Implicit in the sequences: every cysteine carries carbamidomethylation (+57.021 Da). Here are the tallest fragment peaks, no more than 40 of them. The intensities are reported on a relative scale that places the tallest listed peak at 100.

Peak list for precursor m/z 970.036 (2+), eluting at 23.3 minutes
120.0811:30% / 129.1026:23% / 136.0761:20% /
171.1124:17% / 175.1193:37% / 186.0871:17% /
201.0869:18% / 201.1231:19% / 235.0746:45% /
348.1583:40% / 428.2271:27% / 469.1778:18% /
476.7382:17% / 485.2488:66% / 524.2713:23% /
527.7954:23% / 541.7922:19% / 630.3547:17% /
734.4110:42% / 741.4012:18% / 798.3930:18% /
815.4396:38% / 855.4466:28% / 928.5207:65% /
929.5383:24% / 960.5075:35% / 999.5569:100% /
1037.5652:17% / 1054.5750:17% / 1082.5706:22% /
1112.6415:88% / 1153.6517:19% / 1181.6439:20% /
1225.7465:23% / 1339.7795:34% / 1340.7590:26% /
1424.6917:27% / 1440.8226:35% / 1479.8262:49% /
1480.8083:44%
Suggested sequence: GIAEQTNLLALNAAIEAAR
Confidence: firm
Mods: none | Theoretical neutral mass: 1938.0534 Da | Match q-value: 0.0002 | Residues whose order the peaks leave open: G1-I2, A3-Q5, N12-A13, A14-A18
Peaks accounted for:
- b2, 171.1124
- y1, 175.1193
- y4-H2O, 428.2271
- y6, 630.3547
- y8, 815.4396
- y9, 928.5207
- y10, 999.5569
- y11, 1112.6415
- y12, 1225.7465
- y13, 1339.7795
- y14, 1440.8226

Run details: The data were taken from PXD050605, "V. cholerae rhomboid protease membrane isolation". Organism: Vibrio cholerae O1 biovar El Tor str. N16961. Sample details: strain: N16961; material: membrane fraction; fraction: gel band 10. Protease for the digest: trypsin. MS/MS acquired on Orbitrap Fusion Lumos.